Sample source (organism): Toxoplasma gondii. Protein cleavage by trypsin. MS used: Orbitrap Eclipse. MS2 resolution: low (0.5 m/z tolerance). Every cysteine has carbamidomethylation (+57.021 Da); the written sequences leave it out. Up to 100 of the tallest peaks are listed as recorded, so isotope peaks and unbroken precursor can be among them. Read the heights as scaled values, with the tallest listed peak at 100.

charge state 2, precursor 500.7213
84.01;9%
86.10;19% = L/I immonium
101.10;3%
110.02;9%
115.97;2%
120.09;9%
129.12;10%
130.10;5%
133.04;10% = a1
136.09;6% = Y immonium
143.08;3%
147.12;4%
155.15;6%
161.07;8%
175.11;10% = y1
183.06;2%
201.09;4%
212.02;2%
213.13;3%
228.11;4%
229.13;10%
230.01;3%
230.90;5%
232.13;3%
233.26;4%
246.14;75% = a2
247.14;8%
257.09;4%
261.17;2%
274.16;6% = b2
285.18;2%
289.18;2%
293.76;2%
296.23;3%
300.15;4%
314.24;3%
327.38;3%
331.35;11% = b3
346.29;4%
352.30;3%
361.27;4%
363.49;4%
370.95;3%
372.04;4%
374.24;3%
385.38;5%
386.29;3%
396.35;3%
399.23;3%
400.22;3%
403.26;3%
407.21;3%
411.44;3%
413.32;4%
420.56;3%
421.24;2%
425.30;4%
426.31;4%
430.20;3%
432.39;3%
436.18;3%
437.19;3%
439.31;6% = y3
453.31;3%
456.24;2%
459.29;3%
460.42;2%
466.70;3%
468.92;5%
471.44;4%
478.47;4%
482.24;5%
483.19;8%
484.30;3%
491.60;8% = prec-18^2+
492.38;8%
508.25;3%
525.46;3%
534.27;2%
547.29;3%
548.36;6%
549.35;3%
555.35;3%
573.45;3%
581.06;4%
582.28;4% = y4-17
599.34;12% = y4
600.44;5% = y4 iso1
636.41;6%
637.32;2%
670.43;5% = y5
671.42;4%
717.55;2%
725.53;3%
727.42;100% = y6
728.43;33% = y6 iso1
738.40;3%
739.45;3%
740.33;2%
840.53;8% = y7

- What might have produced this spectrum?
  CIGACYTR
Reliability: 0.99
Also possible: none

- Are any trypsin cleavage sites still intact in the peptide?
  Missed sites: 0.